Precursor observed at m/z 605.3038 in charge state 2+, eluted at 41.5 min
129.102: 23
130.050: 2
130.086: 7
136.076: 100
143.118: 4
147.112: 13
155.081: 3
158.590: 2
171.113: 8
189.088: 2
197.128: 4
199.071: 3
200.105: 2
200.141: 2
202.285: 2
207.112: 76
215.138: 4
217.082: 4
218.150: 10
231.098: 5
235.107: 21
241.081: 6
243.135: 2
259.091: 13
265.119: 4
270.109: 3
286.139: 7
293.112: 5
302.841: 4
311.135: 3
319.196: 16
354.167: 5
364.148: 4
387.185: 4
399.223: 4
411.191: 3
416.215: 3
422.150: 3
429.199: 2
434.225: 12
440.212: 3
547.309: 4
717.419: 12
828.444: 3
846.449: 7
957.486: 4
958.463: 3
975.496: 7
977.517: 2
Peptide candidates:
  AYEEIGLDTAK (confident, 99%)
Calculated monoisotopic mass: 1208.5925 Da
Explained intensity: 91%
Observed mass: 1208.593 Da
Fragment matches: immonium Y 136.08, a2 207.11, y1-H2O 129.10, b2 235.11, y3 319.20, internal EE 259.09, y1 147.11, y7 717.42, y4 434.23, y2 218.15, internal IG 171.11, y9 975.50, y1-NH3 130.09, internal GLD 286.14, y8 846.45, internal EE-H2O 241.08, internal YE 293.11, internal EE-CO 231.10, internal YE-CO 265.12, internal EI-CO 215.14, internal DT 217.08, internal IG-CO 143.12, y9-H2O 957.49, b3 364.15, internal IGLD 399.22, internal GLDT 387.19, y5 547.31, y4-H2O 416.22, y8-H2O 828.44, internal DT-H2O 199.07, y9-NH3 958.46, y2-H2O 200.14, internal EEIG 429.20, internal EI 243.14, internal DT-CO 189.09

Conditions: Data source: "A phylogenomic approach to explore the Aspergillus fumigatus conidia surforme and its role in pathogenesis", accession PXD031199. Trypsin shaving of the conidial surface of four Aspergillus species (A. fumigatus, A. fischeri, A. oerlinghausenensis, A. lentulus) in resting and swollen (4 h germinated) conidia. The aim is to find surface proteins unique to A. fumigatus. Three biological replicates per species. The sample: material: conidial surface peptides (trypsin shaving); medium: potato dextrose agar. Peptides were produced with trypsin as the protease. Measured on Q Exactive HF.